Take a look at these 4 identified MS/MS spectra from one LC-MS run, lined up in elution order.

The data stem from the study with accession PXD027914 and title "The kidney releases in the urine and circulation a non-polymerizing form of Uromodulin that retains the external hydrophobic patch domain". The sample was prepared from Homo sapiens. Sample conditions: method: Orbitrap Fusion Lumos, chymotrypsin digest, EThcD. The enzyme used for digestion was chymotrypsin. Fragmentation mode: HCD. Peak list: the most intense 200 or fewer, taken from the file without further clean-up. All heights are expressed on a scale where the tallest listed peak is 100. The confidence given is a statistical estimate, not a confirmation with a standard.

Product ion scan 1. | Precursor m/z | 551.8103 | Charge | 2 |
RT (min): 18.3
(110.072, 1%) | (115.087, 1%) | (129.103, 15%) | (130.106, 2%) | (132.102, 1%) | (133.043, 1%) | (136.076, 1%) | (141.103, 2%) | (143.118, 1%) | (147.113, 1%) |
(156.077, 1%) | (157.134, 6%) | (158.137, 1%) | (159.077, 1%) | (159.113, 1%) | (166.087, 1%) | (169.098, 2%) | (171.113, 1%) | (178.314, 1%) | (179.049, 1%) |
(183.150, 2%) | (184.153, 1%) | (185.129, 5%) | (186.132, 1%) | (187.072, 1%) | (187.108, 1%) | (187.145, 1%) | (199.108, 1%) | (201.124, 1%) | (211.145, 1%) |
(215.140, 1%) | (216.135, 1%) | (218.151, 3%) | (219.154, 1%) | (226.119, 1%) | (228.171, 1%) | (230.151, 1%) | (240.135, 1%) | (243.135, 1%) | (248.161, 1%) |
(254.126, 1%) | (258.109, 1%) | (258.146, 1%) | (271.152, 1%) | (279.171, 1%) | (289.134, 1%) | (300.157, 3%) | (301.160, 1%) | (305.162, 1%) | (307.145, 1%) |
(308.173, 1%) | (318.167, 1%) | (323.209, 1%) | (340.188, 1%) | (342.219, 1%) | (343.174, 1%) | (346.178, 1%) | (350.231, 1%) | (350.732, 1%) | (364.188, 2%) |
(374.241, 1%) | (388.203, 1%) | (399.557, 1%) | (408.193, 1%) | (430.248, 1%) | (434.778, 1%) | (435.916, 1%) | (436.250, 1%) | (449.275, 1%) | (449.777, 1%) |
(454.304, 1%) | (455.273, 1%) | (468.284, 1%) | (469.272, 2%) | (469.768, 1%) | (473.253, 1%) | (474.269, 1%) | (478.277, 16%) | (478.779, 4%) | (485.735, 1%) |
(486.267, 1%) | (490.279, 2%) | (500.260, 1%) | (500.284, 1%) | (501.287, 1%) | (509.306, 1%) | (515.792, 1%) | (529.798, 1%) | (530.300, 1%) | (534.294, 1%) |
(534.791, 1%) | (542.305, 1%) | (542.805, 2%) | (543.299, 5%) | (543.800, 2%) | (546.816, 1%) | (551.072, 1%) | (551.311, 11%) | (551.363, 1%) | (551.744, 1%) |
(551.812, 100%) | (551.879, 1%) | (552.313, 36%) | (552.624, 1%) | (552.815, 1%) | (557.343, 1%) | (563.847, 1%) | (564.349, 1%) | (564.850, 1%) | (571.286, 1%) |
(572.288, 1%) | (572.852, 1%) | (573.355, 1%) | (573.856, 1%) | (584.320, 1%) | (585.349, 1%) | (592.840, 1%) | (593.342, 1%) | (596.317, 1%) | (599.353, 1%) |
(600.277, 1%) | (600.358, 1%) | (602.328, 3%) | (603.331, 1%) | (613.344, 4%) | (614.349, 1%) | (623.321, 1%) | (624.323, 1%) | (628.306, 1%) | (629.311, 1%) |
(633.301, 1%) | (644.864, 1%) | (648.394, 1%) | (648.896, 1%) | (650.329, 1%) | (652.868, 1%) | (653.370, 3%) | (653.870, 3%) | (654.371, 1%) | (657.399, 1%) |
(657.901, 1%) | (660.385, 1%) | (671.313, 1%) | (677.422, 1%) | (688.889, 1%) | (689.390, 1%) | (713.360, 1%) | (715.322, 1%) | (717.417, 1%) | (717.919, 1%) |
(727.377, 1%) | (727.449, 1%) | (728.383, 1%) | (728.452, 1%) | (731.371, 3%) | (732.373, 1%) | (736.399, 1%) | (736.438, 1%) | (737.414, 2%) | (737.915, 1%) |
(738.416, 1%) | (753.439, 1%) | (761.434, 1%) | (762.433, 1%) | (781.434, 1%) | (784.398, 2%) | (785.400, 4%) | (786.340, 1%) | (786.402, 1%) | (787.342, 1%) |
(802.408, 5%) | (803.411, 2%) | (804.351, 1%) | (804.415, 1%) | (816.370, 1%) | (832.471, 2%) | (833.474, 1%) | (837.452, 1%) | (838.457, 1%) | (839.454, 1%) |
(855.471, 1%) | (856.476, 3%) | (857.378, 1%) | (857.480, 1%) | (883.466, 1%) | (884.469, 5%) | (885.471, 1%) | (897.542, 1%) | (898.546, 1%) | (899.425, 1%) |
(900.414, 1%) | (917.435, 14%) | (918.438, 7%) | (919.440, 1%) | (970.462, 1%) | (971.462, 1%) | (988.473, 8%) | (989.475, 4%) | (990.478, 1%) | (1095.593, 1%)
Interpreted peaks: 166.087 -> y1 +F, 490.279 -> y4 +PAR, 660.385 -> y6 +GI, 761.434 -> y7 +T, 832.471 -> y8 +A, 271.152 -> b2 +NR, 500.260 -> b5 +ATG, 613.344 -> b6 +I, 781.434 -> b8 +PA, 469.272 -> b9^2 +R, 305.162 -> y2-NH3, 473.253 -> y4-NH3, 254.126 -> b2-NH3, 596.317 -> b6-NH3, 585.349 -> a6, 753.439 -> a8, 542.805 -> prec-H2O^2, 543.299 -> prec-NH3^2, 551.812 -> prec^2, 543.800 -> prec-NH3^2 13C, 552.313 -> prec^2 13C, 552.815 -> prec^2 13C2, 614.349 -> b6 13C, 762.433 -> y7 13C, 833.474 -> y8 13C
Matches:
* NRATGIPARF	0.90
Measured neutral mass: 1101.606 Da

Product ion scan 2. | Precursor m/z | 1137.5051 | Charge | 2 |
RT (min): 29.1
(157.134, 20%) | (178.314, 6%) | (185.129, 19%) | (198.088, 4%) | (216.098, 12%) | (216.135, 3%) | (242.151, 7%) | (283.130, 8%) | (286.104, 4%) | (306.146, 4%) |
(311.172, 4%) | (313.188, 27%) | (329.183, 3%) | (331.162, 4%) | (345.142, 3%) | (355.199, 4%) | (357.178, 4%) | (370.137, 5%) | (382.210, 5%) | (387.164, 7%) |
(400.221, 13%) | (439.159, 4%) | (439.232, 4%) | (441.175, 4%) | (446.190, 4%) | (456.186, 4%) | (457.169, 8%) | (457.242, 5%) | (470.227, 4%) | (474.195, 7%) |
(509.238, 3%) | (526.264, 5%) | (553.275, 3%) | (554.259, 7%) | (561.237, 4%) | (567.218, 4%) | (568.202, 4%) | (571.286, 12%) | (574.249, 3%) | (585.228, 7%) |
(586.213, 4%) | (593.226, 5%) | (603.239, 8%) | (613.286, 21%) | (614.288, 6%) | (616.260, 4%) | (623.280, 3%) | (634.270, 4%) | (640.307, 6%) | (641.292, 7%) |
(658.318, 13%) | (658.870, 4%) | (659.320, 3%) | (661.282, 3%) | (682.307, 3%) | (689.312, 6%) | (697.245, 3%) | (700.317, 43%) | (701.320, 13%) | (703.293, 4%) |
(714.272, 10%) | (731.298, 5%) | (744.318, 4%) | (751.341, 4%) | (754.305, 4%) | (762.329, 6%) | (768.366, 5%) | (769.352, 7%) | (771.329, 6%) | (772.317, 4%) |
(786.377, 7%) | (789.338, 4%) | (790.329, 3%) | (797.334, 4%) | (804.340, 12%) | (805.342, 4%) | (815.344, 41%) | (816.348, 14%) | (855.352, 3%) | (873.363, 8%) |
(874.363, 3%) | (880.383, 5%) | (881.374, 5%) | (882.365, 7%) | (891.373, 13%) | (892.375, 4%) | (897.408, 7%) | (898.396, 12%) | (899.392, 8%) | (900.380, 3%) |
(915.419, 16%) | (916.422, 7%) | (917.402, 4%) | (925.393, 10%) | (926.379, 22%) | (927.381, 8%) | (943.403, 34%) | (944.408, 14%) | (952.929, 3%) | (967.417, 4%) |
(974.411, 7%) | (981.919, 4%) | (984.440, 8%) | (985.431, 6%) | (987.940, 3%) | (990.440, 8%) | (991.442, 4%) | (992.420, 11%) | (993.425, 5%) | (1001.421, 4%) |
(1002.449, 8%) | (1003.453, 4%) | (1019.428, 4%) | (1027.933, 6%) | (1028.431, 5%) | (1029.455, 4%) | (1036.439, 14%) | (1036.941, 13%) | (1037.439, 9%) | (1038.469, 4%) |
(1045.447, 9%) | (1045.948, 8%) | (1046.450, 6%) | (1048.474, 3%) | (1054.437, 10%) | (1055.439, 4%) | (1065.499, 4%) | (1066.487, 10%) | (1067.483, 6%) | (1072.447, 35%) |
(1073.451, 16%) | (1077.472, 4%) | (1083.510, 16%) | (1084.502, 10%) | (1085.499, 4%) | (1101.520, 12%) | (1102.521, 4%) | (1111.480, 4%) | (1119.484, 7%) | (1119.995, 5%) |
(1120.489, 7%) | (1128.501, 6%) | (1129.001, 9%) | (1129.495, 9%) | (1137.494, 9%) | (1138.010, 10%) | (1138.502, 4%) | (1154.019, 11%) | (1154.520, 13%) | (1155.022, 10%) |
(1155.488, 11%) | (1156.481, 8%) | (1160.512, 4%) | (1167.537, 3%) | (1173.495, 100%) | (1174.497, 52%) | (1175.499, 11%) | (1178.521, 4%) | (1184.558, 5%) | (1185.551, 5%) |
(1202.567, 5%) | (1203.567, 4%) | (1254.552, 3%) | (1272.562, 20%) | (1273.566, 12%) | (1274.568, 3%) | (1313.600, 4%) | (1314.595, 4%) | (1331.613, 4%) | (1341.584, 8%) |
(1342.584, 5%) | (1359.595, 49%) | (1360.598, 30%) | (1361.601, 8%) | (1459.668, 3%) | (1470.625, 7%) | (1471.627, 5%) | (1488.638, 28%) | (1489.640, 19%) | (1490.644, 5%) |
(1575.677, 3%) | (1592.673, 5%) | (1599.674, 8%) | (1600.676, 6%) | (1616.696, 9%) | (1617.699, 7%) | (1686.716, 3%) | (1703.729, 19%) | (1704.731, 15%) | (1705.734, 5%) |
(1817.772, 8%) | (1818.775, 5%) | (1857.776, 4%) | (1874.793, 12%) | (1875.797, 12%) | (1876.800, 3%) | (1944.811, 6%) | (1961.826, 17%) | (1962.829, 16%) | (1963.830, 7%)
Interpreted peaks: 283.130 -> y2 +TY, 613.286 -> y5 +KDS, 700.317 -> y6 +S, 815.344 -> y7 +D, 943.403 -> y8 +Q, 1072.447 -> y9 +E, 1173.495 -> y10 +T, 1272.562 -> y11 +V, 1359.595 -> y12 +S, 1488.638 -> y13 +E, 1616.696 -> y14 +Q, 1703.729 -> y15 +S, 1817.772 -> y16 +N, 1874.793 -> y17 +G, 1961.826 -> y18 +S, 1045.447 -> y19^2 +Q, 185.129 -> b2 +AL, 313.188 -> b3 +Q, 400.221 -> b4 +S, 457.242 -> b5 +G, 571.286 -> b6 +N, 658.318 -> b7 +S, 786.377 -> b8 +Q, 915.419 -> b9 +E, 1002.449 -> b10 +S, 1101.520 -> b11 +V, 1202.567 -> b12 +T, 1331.613 -> b13 +E, 1459.668 -> b14 +Q, 952.929 -> b18^2, 682.307 -> y6-H2O, 797.334 -> y7-H2O, 925.393 -> y8-H2O, 926.379 -> y8-NH3, 1054.437 -> y9-H2O, 1155.488 -> y10-H2O, 1254.552 -> y11-H2O, 1341.584 -> y12-H2O, 1470.625 -> y13-H2O, 1599.674 -> y14-NH3, 1686.716 -> y15-NH3, 900.380 -> y16-H2O^2, 1857.776 -> y17-NH3, 1944.811 -> y18-NH3, 1036.439 -> y19-H2O^2, 382.210 -> b4-H2O, 439.232 -> b5-H2O, 553.275 -> b6-H2O, 554.259 -> b6-NH3, 640.307 -> b7-H2O, 641.292 -> b7-NH3, 768.366 -> b8-H2O, 769.352 -> b8-NH3, 897.408 -> b9-H2O, 898.396 -> b9-NH3, 984.440 -> b10-H2O, 985.431 -> b10-NH3, 1083.510 -> b11-H2O, 1184.558 -> b12-H2O, 1185.551 -> b12-NH3, 1313.600 -> b13-H2O, 1314.595 -> b13-NH3, 987.940 -> b19-NH3^2, 157.134 -> a2, 1128.501 -> prec-H2O^2, 198.088 -> internal QS-H2O, 216.098 -> internal QS, 216.135 -> internal SK, 242.151 -> internal LQ, 311.172 -> internal LQS-H2O, 329.183 -> internal LQS, 331.162 -> internal DSK, 345.142 -> internal SQE, 387.164 -> internal QSGN, 446.190 -> internal DSKD, 614.288 -> y5 13C, 659.320 -> b7 13C, 701.320 -> y6 13C, 816.348 -> y7 13C, 899.392 -> b9-NH3 13C, 916.422 -> b9 13C, 927.381 -> y8-NH3 13C, 944.408 -> y8 13C, 1003.453 -> b10 13C, 1036.941 -> y19-H2O^2 13C, 1037.439 -> y19-H2O^2 13C2, 1045.948 -> y19^2 13C, 1046.450 -> y19^2 13C2, 1055.439 -> y9-H2O 13C, 1073.451 -> y9 13C, 1102.521 -> b11 13C, 1129.001 -> prec-H2O^2 13C, 1129.495 -> prec-H2O^2 13C2, 1156.481 -> y10-H2O 13C, 1174.497 -> y10 13C, 1175.499 -> y10 13C2, 1203.567 -> b12 13C, 1273.566 -> y11 13C, 1274.568 -> y11 13C2, 1342.584 -> y12-H2O 13C, 1360.598 -> y12 13C, 1361.601 -> y12 13C2, 1471.627 -> y13-H2O 13C, 1489.640 -> y13 13C, 1490.644 -> y13 13C2, 1600.676 -> y14-NH3 13C, 1617.699 -> y14 13C, 1704.731 -> y15 13C, 1705.734 -> y15 13C2, 1818.775 -> y16 13C, 1875.797 -> y17 13C, 1876.800 -> y17 13C2, 1962.829 -> y18 13C, 1963.830 -> y18 13C2
Matches:
* ALQSGNSQESVTEQDSKDSTY	0.99
Measured neutral mass: 2272.996 Da

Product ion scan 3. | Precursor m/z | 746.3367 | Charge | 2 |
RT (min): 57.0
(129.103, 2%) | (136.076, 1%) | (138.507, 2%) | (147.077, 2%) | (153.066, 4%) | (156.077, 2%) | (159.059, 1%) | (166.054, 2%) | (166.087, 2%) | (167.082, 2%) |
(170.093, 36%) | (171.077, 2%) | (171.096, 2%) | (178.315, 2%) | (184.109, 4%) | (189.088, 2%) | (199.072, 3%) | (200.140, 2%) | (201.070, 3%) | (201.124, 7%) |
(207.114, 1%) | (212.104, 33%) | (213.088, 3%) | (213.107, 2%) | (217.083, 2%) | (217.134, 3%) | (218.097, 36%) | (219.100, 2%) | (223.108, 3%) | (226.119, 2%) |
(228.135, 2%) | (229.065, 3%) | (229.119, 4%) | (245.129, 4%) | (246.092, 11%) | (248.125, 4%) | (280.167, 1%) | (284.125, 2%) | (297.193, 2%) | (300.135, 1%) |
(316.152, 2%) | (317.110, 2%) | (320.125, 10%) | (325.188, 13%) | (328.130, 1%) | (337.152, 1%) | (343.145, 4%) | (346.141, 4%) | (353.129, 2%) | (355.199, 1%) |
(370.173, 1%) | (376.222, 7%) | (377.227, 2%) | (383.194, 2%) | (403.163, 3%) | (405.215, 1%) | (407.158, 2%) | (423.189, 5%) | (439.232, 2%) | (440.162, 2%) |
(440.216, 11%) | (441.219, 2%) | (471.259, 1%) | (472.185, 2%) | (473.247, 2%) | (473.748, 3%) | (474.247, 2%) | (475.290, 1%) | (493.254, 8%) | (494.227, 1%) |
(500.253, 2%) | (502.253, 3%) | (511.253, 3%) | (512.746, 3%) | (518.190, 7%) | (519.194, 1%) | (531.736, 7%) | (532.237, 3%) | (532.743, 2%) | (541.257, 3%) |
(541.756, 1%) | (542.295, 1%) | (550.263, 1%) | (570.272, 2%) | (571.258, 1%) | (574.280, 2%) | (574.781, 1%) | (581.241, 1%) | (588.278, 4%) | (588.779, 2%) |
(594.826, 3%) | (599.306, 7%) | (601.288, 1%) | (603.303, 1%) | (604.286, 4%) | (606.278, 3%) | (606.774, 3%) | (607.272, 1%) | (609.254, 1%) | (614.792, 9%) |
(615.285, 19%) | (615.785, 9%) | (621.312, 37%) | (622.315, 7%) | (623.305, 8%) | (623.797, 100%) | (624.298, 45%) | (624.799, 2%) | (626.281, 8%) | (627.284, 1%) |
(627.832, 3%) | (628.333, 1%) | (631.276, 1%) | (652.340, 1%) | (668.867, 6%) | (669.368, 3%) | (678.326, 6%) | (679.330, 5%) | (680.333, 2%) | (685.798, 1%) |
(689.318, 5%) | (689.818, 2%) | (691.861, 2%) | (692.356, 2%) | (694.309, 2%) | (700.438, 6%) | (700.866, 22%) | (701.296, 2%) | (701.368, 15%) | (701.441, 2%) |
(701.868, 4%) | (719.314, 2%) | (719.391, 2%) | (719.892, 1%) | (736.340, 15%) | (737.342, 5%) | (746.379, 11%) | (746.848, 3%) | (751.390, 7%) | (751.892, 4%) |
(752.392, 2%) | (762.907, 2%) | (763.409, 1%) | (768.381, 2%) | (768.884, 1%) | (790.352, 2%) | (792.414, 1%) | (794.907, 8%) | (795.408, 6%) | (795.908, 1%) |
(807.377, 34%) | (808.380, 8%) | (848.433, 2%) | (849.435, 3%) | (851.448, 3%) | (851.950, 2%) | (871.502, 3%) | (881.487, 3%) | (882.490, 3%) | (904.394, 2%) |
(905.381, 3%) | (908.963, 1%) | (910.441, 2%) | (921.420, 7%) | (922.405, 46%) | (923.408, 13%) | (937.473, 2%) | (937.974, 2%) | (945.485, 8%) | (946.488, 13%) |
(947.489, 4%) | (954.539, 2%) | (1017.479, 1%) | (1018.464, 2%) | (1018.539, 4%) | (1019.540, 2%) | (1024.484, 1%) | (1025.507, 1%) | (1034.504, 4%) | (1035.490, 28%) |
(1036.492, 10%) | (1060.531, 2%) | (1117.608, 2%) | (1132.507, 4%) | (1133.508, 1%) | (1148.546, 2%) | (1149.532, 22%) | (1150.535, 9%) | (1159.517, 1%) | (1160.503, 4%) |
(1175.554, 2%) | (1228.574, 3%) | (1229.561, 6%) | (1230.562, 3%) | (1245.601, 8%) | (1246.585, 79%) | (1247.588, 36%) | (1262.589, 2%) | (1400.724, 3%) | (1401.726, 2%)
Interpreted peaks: 166.087 -> y1 +F, 223.108 -> y2 +G, 337.152 -> y3 +N, 493.254 -> y4 +R, 621.312 -> y5 +Q, 736.340 -> y6 +D, 807.377 -> y7 +A, 922.405 -> y8 +N(deam), 1035.490 -> y9 +L, 1149.532 -> y10 +N, 1246.585 -> y11 +P, 623.797 -> y11^2, 689.318 -> y12^2 +M, 246.092 -> b2 +NM, 343.145 -> b3 +P, 570.272 -> b5 +NL, 320.125 -> y3-NH3, 604.286 -> y5-NH3, 719.314 -> y6-NH3, 790.352 -> y7-NH3, 904.394 -> y8-H2O, 905.381 -> y8-NH3, 1017.479 -> y9-H2O, 1018.464 -> y9-NH3, 1132.507 -> y10-NH3, 1228.574 -> y11-H2O, 1229.561 -> y11-NH3, 614.792 -> y11-H2O^2, 615.285 -> y11-NH3^2, 229.065 -> b2-NH3, 440.162 -> b4-NH3, 626.281 -> b11-H2O^2, 218.097 -> a2, 184.109 -> internal PN-CO, 200.140 -> internal NL-CO, 201.124 -> internal LN(deam)-CO, 212.104 -> internal PN, 228.135 -> internal NL, 229.119 -> internal LN(deam), 325.188 -> internal PNL, 440.216 -> internal PNLN(deam), 511.253 -> internal PNLN(deam)A, 213.107 -> internal PN 13C, 219.100 -> a2 13C, 441.219 -> internal PNLN(deam) 13C, 615.785 -> y11-NH3^2 13C, 622.315 -> y5 13C, 624.298 -> y11^2 13C, 624.799 -> y11^2 13C2, 689.818 -> y12^2 13C, 737.342 -> y6 13C, 808.380 -> y7 13C, 923.408 -> y8 13C, 1036.492 -> y9 13C, 1133.508 -> y10-NH3 13C, 1150.535 -> y10 13C, 1230.562 -> y11-NH3 13C, 1247.588 -> y11 13C
Matches:
* NMPNLN(deam)ADQRNGF	0.99
Measured neutral mass: 1490.659 Da

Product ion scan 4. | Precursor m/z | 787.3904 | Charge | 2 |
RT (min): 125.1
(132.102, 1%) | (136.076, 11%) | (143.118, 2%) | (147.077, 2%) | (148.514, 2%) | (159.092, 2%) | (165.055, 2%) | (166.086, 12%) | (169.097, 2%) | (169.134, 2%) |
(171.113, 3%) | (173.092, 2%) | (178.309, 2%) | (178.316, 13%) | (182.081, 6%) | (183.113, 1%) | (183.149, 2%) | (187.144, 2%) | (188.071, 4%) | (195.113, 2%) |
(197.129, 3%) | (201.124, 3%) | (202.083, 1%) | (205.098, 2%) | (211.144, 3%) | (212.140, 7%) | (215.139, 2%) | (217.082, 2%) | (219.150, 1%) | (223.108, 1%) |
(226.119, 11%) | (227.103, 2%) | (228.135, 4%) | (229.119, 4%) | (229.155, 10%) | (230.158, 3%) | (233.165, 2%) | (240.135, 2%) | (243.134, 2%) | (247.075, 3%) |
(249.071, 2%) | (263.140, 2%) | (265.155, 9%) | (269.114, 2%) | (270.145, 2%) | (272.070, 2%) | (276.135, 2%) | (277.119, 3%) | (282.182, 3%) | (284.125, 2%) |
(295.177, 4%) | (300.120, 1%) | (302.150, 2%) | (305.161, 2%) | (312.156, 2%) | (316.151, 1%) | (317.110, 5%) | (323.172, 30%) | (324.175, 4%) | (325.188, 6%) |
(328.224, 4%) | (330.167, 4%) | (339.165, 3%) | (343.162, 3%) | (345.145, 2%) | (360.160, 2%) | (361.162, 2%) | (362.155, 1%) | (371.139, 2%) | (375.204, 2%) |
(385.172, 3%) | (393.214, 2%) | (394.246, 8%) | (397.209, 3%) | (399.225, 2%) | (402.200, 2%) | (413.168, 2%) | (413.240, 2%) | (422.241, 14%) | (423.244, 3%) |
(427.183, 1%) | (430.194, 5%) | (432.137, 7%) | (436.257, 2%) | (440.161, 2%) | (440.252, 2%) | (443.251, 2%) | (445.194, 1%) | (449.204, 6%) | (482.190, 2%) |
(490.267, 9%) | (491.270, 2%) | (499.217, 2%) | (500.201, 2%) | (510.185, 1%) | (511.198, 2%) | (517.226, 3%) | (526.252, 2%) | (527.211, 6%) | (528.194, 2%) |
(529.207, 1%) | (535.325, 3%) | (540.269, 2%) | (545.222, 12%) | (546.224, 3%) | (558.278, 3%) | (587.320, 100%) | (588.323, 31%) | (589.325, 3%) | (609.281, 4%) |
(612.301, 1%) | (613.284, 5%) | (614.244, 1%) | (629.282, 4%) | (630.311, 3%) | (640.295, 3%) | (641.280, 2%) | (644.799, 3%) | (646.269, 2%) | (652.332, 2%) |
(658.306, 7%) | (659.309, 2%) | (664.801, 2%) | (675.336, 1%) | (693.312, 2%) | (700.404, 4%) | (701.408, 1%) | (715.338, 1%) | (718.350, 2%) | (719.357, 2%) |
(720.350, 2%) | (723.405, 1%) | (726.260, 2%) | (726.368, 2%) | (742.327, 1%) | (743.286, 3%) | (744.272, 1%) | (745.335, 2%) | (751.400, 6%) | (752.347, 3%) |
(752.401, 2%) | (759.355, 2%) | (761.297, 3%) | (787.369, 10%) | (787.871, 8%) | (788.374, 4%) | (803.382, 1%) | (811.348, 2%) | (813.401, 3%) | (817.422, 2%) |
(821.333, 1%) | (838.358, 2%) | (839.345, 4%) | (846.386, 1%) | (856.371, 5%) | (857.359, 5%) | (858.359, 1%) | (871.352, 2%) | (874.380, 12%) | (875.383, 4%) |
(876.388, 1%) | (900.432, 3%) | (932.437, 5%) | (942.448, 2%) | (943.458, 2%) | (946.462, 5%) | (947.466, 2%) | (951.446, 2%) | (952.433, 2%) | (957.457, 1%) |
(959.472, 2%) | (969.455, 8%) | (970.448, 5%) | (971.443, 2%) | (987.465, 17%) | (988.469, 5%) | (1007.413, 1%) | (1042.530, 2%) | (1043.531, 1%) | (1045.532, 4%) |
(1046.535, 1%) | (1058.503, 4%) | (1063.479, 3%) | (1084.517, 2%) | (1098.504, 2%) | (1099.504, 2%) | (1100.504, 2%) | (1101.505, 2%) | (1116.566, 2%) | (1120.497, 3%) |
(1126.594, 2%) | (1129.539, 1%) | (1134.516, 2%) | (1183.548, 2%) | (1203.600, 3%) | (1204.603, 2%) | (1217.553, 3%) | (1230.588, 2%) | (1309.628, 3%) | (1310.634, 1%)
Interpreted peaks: 166.086 -> y1 +F, 265.155 -> y2 +V, 393.214 -> y3 +Q, 490.267 -> y4 +P, 587.320 -> y5 +P, 700.404 -> y6 +L, 229.119 -> b2 +LD, 316.151 -> b3 +S, 430.194 -> b4 +N, 545.222 -> b5 +N(deam), 658.306 -> b6 +I, 745.335 -> b7 +S, 874.380 -> b8 +E, 987.465 -> b9 +L, 1084.517 -> b10 +P, 1309.628 -> b12 +PQ, 375.204 -> y3-H2O, 413.168 -> b4-NH3, 527.211 -> b5-H2O, 528.194 -> b5-NH3, 640.295 -> b6-H2O, 641.280 -> b6-NH3, 856.371 -> b8-H2O, 857.359 -> b8-NH3, 969.455 -> b9-H2O, 201.124 -> a2, 402.200 -> a4, 517.226 -> a5, 630.311 -> a6, 846.386 -> a8, 959.472 -> a9, 183.149 -> internal LP-CO, 195.113 -> internal PP, 202.083 -> internal SN, 211.144 -> internal LP, 215.139 -> internal EL-CO, 217.082 -> internal SE, 226.119 -> internal PQ, 228.135 -> internal QV, 243.134 -> internal EL, 312.156 -> internal ISE-H2O, 317.110 -> internal DSN, 323.172 -> internal PPQ, 325.188 -> internal PQV, 330.167 -> internal ISE, 343.162 -> internal NN(deam)I, 422.241 -> internal PPQV, 432.137 -> internal DSNN(deam), 436.257 -> internal LPPQ, 443.251 -> internal ISEL, 445.194 -> internal N(deam)ISE, 324.175 -> internal PPQ 13C, 423.244 -> internal PPQV 13C, 491.270 -> y4 13C, 546.224 -> b5 13C, 588.323 -> y5 13C, 589.325 -> y5 13C2, 659.309 -> b6 13C, 701.408 -> y6 13C, 858.359 -> b8-NH3 13C, 875.383 -> b8 13C, 876.388 -> b8 13C2, 988.469 -> b9 13C, 1310.634 -> b12 13C
Matches:
* LDSNN(deam)ISELPPQVF	0.95
Measured neutral mass: 1572.766 Da